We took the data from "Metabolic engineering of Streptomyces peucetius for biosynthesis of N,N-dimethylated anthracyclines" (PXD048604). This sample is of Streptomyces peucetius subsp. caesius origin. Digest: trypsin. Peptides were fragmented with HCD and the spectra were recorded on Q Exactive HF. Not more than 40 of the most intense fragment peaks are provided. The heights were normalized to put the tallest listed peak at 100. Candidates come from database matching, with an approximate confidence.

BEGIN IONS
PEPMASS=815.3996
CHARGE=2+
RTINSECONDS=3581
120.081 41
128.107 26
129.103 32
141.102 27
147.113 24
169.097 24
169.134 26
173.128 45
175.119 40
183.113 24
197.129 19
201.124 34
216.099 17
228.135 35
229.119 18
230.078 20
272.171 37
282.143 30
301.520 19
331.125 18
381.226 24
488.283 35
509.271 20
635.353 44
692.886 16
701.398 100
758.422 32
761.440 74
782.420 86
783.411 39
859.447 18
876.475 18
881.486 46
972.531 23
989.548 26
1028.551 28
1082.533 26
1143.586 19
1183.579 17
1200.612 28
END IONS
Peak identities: Imm-F at 120.081, y_1-H2O+ at 129.103, y_1+ at 147.113, a_2+ at 173.128, b_2-H2O+ at 183.113, b_2+ at 201.124, int(TND) at 331.125, y_4+ at 488.283, y_5+ at 635.353, y_6+ at 782.420, y_7+ at 881.486, y_8+ at 1028.551, y_9+ at 1143.586, y_10-NH3+ at 1183.579, y_10+ at 1200.612
Proposed sequence: VTNDGN(deam)FVFFNNLK
Conf.: 0.98
Lower-ranked matches: n/a
Mods: deamidation on N6 | Formula: C75H108N18O23 | Calculated monoisotopic mass: 1628.7835 Da | Cleavages seen: 9 of 13 | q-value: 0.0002 | From protein: TerD family protein (OGH68_10700, A0ABY6I829) | Position in protein: 54-67 | Protein's organism: Streptomyces peucetius | Neutral mass: 1628.785 Da | Residues whose order the peaks leave open: V1-T2, N3-D4, N11-L13